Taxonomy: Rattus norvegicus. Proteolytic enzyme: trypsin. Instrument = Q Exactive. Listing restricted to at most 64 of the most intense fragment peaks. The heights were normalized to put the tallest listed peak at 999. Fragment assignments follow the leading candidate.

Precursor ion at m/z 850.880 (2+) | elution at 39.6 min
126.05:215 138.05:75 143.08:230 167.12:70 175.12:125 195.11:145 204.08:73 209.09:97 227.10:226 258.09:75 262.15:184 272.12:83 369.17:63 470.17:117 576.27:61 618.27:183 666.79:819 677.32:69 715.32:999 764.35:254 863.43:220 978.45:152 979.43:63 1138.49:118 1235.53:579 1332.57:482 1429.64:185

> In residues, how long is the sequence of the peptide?
16 amino acid residues.

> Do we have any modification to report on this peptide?
Yes. To be listed: carbamidomethylation on C7.

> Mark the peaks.
715.32 (y13++) | 666.79 (y12++) | 1235.53 (y11) | 1332.57 (y12) | 764.35 (y7) | 143.08 (b2) | 227.10 (int. EP) | 863.43 (y8) | 1429.64 (y13) | 262.15 (y2) | 618.27 (y11++) | 978.45 (y9) | 195.11 (int. PP) | 175.12 (y1) | 1138.49 (y10) | 470.17 (int. PPC(+57.02)D) | 209.09 (int. EP-H2O) | 272.12 (b3) | 258.09 (int. PC(+57.02)) | 167.12 (int. PP-CO) | 677.32 (y6) | 369.17 (b4) | 576.27 (y5)

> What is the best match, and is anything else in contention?
AAEPPPC(+57.02)DVSTGQESR, firm

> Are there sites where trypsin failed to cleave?
Zero missed sites.

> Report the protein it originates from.
Transmembrane 7 superfamily member 3 (Tm7sf3, Q5FVF4), residues 169 to 184 (shared; other genes: 1).

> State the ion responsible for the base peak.
That peak, m/z 715.32, is y13++: the last 13 residues (PPPCDVSTGQESR), charge 2+.